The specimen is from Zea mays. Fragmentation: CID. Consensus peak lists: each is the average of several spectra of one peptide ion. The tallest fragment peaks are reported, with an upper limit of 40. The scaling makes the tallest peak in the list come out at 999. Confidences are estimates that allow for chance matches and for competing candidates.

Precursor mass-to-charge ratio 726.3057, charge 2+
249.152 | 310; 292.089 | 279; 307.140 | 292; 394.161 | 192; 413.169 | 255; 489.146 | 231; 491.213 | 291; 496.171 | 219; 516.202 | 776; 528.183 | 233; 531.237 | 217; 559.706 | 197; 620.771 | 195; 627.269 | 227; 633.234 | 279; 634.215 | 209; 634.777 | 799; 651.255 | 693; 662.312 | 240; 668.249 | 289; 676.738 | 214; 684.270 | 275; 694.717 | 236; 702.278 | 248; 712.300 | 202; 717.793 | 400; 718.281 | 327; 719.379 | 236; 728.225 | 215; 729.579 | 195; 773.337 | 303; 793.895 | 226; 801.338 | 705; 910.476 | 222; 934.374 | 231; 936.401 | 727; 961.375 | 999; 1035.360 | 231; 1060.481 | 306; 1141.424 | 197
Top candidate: REDDWVC[+57.0215]PSC[+57.0215]K, confident
Mods: carbamidomethylation on C7 and carbamidomethylation on C10
Calculated mass: 1450.5969 Da
Share of listed intensity explained: 45%
What each peak is: 307.140 (y2) | 491.213 (y4) | 651.255 (y5) | 936.401 (y7) | 516.202 (b4) | 702.278 (b5) | 801.338 (b6) | 961.375 (b7) | 633.234 (y5-H2O) | 634.215 (y5-NH3) | 684.270 (b5-H2O) | 717.793 (precursor-NH3++)